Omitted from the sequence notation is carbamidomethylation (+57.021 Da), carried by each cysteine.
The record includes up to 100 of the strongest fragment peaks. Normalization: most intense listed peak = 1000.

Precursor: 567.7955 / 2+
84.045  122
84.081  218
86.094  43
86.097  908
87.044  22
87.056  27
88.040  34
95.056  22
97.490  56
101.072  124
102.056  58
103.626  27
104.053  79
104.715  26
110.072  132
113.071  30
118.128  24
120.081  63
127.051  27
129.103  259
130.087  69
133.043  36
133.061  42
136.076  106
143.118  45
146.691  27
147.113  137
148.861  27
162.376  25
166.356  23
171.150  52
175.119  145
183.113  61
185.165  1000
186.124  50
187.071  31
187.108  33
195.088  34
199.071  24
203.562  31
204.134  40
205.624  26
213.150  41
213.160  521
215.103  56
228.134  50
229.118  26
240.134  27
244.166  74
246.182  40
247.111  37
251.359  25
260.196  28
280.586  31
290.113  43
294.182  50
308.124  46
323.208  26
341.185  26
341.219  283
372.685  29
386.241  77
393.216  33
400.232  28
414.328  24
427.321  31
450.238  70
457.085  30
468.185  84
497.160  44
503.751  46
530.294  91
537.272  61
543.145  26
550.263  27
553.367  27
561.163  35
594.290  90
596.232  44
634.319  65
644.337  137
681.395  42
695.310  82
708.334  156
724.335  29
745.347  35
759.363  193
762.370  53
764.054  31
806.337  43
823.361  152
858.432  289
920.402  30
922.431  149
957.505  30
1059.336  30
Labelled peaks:
84.081 → K-NH3 immonium
86.097 → L/I immonium
87.056 → N immonium
88.040 → D immonium
104.053 → M immonium
129.103 → y1-H2O
130.087 → y1-NH3
147.113 → y1
185.165 → a2
187.108 → int VD-CO
213.160 → b2
215.103 → int VD
246.182 → y2
247.111 → int M[Oxidation]V
386.241 → y4-CH4SO
393.216 → y3
450.238 → y4
530.294 → y6-CH4SO
537.272 → y5
594.290 → y6
644.337 → y7-CH4SO
708.334 → y7
759.363 → y8-CH4SO
806.337 → y8-NH3
823.361 → y8
858.432 → y9-CH4SO
922.431 → y9
957.505 → y10-CH4SO
What it could be: {"LVVDNGSGM[Oxidation]VK": "high"}
PTMs: oxidation on M9
Monoisotopic mass: 1133.5751 Da
Precursor error: +1.2 ppm
Matched intensity: 61%
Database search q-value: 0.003
Neutral mass: 1133.576 Da
Stretches of unproven order: L1-V2

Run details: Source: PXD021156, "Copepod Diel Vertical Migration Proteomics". Conditions of this sample: organism: Pleuromamma xiphias; material: whole body (single copepod); setting: open ocean, subtropical Atlantic, plankton tow. Digestion of the proteins employed trypsin. The fragmentation method was HCD, and the measurements were made on Q Exactive.